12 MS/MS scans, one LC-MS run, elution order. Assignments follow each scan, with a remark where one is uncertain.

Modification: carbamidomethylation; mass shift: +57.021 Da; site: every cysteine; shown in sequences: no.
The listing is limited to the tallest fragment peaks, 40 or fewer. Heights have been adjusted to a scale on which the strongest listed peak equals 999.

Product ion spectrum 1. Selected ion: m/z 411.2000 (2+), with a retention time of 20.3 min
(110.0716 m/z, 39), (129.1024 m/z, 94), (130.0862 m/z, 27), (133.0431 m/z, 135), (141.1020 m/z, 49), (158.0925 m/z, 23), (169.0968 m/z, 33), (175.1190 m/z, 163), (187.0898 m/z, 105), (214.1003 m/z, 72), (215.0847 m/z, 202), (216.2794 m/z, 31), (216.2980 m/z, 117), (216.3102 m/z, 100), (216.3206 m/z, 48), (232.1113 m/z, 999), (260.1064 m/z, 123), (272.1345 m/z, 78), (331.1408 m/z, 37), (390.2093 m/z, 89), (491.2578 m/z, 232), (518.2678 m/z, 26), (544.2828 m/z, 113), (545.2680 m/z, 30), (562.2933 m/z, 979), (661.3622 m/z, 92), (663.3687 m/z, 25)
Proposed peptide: CVATTNR (confidence 90%)
Calculated monoisotopic mass: 820.3861 Da; Neutral mass: 820.385 Da; Residues the ladder does not order: T5-N6
Assignments:
ion	m/z
a1	133.0431
y1-NH3	158.0925
y1	175.1190
a2	232.1113
b2	260.1064
y2-NH3	272.1345
b3	331.1408
y3	390.2093
y4	491.2578
y5-H2O	544.2828
y5-NH3	545.2680
y5	562.2933
y6	661.3622

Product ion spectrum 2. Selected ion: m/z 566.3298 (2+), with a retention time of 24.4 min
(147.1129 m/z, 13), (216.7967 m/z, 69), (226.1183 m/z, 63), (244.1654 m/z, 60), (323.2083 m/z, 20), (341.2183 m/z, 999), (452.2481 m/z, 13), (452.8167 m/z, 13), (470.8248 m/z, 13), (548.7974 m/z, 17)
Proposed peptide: unidentified
Neutral mass: 1130.645 Da

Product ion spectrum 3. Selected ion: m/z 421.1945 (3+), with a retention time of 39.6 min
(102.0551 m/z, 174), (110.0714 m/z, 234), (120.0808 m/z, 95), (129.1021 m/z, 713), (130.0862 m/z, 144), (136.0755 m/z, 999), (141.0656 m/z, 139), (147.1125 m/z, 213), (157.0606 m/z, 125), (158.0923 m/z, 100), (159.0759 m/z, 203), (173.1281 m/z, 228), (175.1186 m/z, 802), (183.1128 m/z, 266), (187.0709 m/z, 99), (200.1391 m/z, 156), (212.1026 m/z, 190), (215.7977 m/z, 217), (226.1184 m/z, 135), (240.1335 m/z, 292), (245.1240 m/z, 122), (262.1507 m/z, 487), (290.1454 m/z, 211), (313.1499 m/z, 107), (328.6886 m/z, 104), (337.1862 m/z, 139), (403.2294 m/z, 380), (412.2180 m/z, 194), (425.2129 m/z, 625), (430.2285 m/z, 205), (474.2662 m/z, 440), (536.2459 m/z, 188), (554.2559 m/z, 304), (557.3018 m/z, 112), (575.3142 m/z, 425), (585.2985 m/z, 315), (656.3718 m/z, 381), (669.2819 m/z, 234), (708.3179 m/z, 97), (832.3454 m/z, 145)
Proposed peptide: unassigned
Neutral mass: 1260.562 Da

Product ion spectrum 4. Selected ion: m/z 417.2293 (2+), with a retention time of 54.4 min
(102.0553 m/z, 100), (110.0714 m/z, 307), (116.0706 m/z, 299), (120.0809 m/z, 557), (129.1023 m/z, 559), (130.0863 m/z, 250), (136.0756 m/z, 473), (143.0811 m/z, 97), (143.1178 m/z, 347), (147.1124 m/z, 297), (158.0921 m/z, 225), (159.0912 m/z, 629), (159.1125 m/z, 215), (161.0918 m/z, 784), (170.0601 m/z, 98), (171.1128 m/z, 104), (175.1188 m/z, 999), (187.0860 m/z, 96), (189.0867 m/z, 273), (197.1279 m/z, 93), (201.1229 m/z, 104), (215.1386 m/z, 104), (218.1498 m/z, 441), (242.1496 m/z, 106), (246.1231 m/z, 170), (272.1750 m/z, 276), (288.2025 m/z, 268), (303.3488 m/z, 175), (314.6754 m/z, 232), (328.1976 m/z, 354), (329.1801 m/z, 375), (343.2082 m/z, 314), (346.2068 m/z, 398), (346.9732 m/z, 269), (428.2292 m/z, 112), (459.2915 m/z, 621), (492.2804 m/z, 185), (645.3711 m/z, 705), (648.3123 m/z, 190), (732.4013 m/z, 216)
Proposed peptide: TSWIQAK (confidence 98%)
Calculated monoisotopic mass: 832.4443 Da; Neutral mass: 832.444 Da; Residues the ladder does not order: none
Assignments:
ion	m/z
y1-H2O	129.1023
y1-NH3	130.0863
y1	147.1124
immonium W	159.0912
a2	161.0918
b2	189.0867
y2-NH3	201.1229
y2	218.1498
int IQ	242.1496
y5-NH3^2+	314.6754
y3-H2O	328.1976
y3-NH3	329.1801
y3	346.2068
int WIQ	428.2292
y4	459.2915
y5	645.3711
y6	732.4013

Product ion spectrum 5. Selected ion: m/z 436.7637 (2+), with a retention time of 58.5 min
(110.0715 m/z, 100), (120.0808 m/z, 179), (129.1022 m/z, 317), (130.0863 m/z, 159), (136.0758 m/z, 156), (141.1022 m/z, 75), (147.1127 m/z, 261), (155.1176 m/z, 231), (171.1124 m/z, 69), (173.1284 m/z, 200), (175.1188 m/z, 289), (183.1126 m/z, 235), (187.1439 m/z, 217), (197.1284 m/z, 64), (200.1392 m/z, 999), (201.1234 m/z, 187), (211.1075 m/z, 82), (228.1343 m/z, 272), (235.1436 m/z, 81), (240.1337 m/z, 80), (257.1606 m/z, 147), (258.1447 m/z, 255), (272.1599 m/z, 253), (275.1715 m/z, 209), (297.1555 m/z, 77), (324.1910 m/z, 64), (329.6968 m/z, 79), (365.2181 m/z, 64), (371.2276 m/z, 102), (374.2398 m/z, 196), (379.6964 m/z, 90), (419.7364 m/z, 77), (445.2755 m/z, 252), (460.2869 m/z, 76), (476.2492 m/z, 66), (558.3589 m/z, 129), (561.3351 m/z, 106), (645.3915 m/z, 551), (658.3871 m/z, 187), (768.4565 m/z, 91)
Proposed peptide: KADLAVQK (confidence 90%)
Calculated monoisotopic mass: 871.5127 Da; Neutral mass: 871.513 Da; Residues the ladder does not order: K1-A2
Assignments:
ion	m/z
y1-H2O	129.1022
y1-NH3	130.0863
y1	147.1127
b2-NH3	183.1126
b2	200.1392
y2-H2O	257.1606
y2-NH3	258.1447
y2	275.1715
b3-H2O	297.1555
y3	374.2398
y4	445.2755
y5	558.3589

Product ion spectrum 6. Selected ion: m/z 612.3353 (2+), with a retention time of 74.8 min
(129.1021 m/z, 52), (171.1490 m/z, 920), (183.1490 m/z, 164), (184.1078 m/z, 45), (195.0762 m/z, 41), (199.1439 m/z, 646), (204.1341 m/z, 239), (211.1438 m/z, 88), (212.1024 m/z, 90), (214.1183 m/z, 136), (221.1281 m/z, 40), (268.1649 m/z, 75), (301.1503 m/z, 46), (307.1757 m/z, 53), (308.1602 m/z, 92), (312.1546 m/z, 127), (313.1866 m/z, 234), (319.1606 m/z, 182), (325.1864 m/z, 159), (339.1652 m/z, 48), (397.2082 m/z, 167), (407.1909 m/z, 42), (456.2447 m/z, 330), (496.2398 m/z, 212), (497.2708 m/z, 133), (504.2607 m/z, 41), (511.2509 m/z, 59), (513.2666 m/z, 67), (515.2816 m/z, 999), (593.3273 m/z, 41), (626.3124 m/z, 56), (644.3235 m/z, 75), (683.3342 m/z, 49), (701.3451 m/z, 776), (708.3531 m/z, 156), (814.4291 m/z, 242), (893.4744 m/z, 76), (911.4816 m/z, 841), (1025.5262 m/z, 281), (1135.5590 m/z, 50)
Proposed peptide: VVNPLGEPVDGK (confidence 99%)
Calculated monoisotopic mass: 1222.6558 Da; Neutral mass: 1222.656 Da; Residues the ladder does not order: P8-V9, G11-K12
Assignments:
ion	m/z
y1-H2O	129.1021
a2	171.1490
int PL-CO	183.1490
int NP-CO	184.1078
b2	199.1439
y2	204.1341
int PL	211.1438
int NP	212.1024
int VN	214.1183
int PLG	268.1649
y3-H2O	301.1503
int PVD	312.1546
b3	313.1866
y3	319.1606
int NPL	325.1864
int PLGE	397.2082
y9^2+	456.2447
y5-H2O	497.2708
y10-H2O^2+	504.2607
y10^2+	513.2666
y5	515.2816
int PLGEPV	593.3273
y6-H2O	626.3124
y6	644.3235
y7-H2O	683.3342
y7	701.3451
y8	814.4291
y9-H2O	893.4744
y9	911.4816
y10	1025.5262

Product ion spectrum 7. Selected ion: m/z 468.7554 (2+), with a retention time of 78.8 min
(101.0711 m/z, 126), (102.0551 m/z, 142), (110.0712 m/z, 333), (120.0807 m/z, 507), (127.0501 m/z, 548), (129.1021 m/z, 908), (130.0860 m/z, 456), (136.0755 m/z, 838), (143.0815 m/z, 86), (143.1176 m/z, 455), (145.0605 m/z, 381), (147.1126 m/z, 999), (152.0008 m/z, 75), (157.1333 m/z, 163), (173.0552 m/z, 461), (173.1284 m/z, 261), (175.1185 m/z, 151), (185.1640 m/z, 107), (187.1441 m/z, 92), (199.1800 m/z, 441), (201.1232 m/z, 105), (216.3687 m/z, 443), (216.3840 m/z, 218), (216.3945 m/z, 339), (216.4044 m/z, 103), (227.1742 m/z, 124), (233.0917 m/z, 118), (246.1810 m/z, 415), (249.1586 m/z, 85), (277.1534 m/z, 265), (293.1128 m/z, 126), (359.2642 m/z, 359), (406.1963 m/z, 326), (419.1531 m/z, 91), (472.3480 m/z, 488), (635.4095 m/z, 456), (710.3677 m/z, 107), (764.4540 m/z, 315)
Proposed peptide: GDEYLLVK (confidence 98%)
Calculated monoisotopic mass: 935.4964 Da; Neutral mass: 935.496 Da; Residues the ladder does not order: G1-D2
Assignments:
ion	m/z
immonium E	102.0551
y1-H2O	129.1021
y1-NH3	130.0860
immonium Y	136.0755
a2	145.0605
y1	147.1126
b2	173.0552
int LL-CO	199.1800
int LL	227.1742
y2	246.1810
int YL-CO	249.1586
int YL	277.1534
int EY	293.1128
y3	359.2642
int EYL	406.1963
y4	472.3480
y5	635.4095
y6	764.4540

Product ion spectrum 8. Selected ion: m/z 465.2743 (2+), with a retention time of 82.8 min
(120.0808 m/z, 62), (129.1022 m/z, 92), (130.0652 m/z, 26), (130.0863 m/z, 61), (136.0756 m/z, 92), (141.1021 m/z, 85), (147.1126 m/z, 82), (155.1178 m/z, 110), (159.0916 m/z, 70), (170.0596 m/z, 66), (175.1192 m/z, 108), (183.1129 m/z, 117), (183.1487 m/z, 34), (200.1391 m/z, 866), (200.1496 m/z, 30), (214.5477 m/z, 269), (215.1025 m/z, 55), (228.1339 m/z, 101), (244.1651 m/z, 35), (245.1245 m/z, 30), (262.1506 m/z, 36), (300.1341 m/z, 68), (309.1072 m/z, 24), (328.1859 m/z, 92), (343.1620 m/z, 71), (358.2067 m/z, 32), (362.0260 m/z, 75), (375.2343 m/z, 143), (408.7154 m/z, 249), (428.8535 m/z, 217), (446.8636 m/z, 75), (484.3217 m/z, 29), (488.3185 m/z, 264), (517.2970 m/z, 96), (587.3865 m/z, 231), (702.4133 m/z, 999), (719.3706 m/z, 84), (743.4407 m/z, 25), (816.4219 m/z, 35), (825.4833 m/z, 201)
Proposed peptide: NIDVIISR (confidence 98%)
Calculated monoisotopic mass: 928.5342 Da; Neutral mass: 928.534 Da; Residues the ladder does not order: N1-I2
Assignments:
ion	m/z
y1	175.1192
a2	200.1391
int DV	215.1025
b2	228.1339
y2-NH3	245.1245
y2	262.1506
int IDV	328.1859
b3	343.1620
y3-NH3	358.2067
y3	375.2343
y4	488.3185
y5	587.3865
y6	702.4133

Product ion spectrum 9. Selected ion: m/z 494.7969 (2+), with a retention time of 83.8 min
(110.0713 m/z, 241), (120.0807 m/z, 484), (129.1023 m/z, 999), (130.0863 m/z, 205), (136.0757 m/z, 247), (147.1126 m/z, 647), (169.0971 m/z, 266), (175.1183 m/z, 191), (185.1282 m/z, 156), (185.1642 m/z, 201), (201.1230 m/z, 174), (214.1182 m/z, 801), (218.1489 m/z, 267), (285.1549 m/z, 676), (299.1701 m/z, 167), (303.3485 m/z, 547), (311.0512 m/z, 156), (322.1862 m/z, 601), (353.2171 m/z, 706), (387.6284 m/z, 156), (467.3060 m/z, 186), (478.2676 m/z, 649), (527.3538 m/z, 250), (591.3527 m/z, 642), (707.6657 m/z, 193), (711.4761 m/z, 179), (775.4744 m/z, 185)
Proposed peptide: no reliable match
Neutral mass: 987.579 Da

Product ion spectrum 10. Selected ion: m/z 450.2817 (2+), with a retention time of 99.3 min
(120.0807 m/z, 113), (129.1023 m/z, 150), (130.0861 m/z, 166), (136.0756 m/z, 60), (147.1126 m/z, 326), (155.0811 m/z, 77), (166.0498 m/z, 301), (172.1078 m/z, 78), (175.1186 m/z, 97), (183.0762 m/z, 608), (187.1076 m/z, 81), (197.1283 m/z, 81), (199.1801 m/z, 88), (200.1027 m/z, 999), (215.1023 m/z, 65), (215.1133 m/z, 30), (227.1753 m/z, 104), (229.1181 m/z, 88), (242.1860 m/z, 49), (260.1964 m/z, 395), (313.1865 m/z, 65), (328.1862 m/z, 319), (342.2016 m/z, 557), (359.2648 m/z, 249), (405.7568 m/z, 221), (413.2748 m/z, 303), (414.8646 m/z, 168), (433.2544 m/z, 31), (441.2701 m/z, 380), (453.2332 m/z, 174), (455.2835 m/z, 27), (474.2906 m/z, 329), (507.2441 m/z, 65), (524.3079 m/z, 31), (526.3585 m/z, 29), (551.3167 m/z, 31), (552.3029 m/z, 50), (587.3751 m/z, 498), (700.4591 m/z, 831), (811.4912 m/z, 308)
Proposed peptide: AQILDVIK (confidence 95%)
Calculated monoisotopic mass: 898.5488 Da; Neutral mass: 898.549 Da; Residues the ladder does not order: A1-Q2
Assignments:
ion	m/z
y1-H2O	129.1023
y1-NH3	130.0861
y1	147.1126
a2	172.1078
b2-NH3	183.0762
int DV-CO	187.1076
int IL-CO	199.1801
b2	200.1027
int DV	215.1023
int IL	227.1753
int LD	229.1181
y2-H2O	242.1860
y2	260.1964
b3	313.1865
int LDV	328.1862
int ILD	342.2016
y3	359.2648
y7-H2O^2+	405.7568
int ILDV	441.2701
y4	474.2906
y5	587.3751
y6	700.4591
y7-NH3	811.4912

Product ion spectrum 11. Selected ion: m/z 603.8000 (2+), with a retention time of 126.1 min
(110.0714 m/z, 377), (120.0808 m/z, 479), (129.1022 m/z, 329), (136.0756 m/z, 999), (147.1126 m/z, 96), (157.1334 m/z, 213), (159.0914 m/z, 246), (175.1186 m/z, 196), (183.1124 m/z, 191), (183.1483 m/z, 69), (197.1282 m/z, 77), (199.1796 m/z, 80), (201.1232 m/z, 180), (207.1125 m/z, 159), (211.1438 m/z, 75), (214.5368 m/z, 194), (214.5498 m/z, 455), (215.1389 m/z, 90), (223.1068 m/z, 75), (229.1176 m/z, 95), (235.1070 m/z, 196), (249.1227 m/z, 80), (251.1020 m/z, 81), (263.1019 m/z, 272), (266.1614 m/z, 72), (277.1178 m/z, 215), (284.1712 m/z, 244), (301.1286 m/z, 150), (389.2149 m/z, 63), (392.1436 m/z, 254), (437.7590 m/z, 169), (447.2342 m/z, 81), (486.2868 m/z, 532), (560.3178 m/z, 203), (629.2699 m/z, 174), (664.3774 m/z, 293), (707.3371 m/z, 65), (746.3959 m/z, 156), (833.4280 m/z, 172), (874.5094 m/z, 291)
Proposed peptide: (pyro)-QVYSWLYHK (confidence 95%)
Calculated monoisotopic mass: 1205.5869 Da; Neutral mass: 1205.585 Da; Residues the ladder does not order: Q1-Y3
Assignments:
ion	m/z
immonium H	110.0714
y1-H2O	129.1022
immonium Y	136.0756
y1	147.1126
immonium W	159.0914
a2	183.1124
y2-H2O	266.1614
y2	284.1712
y3	447.2342
y4	560.3178
b5-H2O	629.2699
y5	746.3959
y6	833.4280

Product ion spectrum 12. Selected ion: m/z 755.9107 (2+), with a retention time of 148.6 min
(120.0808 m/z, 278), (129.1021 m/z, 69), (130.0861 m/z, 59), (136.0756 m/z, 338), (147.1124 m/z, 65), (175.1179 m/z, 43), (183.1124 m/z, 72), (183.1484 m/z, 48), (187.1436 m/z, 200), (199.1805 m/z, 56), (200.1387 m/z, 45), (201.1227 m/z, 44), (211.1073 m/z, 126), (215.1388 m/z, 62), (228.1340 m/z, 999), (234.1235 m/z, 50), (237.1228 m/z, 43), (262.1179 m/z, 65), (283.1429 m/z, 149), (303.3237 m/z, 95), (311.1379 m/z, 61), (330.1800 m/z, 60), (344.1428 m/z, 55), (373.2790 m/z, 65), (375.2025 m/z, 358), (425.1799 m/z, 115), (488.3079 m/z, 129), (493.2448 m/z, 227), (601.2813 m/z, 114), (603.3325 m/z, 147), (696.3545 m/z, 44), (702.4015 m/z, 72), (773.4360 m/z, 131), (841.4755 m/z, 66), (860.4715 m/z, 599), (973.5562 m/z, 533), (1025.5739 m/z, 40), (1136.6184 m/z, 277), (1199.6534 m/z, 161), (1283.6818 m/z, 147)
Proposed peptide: unknown
Neutral mass: 1509.807 Da

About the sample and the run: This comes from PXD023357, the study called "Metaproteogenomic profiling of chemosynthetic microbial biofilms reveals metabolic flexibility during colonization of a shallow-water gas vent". Experimental condition: organism: microbial mat metagenome (Epsilon- and Gammaproteobacteria); material: filamentous microbial biofilm; setting: shallow-water marine gas vent, about 3 m depth; extract: total protein, Laemmli buffer and urea, in-gel trypsin digest; method: label-free nanoLC-MS/MS, C18, Q Exactive HF, data-dependent acquisition. The protease used was trypsin.